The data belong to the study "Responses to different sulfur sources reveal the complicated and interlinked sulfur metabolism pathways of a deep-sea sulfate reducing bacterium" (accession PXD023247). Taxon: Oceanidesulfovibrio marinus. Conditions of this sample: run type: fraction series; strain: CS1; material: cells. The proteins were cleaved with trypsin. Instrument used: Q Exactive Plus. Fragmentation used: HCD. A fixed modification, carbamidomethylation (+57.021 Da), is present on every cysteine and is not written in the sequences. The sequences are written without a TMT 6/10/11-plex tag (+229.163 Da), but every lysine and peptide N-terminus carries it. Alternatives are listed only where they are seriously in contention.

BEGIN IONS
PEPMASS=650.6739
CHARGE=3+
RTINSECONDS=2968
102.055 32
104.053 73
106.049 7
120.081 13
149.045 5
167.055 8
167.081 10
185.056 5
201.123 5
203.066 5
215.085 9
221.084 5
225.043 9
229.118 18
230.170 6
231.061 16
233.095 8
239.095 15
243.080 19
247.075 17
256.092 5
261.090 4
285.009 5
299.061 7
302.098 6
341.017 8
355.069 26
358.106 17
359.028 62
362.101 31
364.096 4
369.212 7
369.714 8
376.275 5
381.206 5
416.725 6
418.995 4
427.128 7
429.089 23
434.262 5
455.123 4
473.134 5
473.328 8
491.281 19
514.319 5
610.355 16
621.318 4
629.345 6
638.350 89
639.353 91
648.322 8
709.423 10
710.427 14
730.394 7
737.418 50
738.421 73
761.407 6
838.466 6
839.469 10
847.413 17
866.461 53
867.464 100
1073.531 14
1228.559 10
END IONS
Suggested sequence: M[Oxidation]AAEIAASLPEFPAMR
ID confidence: 90%
Mods: oxidation on M1 | Precursor error: +2.3 ppm | Backbone bonds with an ion: 4 of 15 | Organism: Oceanidesulfovibrio marinus | Observed mass: 1949.000 Da
Peak labels:
mz,ion
104.053,imm M
102.055,imm E
491.281,a3
229.118,y4-NH3^2
847.413,y7
120.081,imm F
648.322,b4
230.170,cleaved tag
761.407,b5
621.318,y5